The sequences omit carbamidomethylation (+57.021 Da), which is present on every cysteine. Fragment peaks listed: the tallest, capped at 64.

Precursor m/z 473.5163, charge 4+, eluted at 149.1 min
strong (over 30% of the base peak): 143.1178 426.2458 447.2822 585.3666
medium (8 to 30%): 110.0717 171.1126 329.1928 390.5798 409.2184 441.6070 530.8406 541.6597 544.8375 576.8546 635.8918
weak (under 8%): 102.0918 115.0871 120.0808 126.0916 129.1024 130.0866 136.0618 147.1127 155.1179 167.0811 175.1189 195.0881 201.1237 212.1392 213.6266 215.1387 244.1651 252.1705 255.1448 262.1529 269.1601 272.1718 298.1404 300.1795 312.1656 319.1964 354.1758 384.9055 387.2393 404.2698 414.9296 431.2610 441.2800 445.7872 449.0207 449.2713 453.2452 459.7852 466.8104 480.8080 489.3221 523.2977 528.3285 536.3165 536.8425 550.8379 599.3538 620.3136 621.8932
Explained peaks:
143.1178 a2
171.1126 b2
175.1189 y1
213.6266 y4++
255.1448 y2-NH3
262.1529 y5++
272.1718 y2
312.1656 y3-NH3
319.1964 b6++
329.1928 y3
409.2184 y4-NH3
426.2458 y4
449.0207 prec-H3PO4++++
449.2713 prec-H3PO4++++ M+1
480.8080 b9++
523.2977 y5
544.8375 b10++
635.8918 b12-H3PO4++
ID: AVPGRRPILQLS[Phospho]PPGPR, 99%
Formula: C81H140N27O23P | Cleavages seen: 9 of 16 | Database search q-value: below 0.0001 | Organism: Homo sapiens

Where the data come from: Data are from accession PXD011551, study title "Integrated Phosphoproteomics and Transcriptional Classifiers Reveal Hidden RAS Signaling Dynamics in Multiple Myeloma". Sample from Homo sapiens. Experimental condition: health: multiple myeloma; strain: AMO-1; extract: phosphopeptide enrichment (Fe3+-IMAC). The proteins had been digested by trypsin. Mass spectrometer: Q Exactive Plus. Fragmentation method: HCD.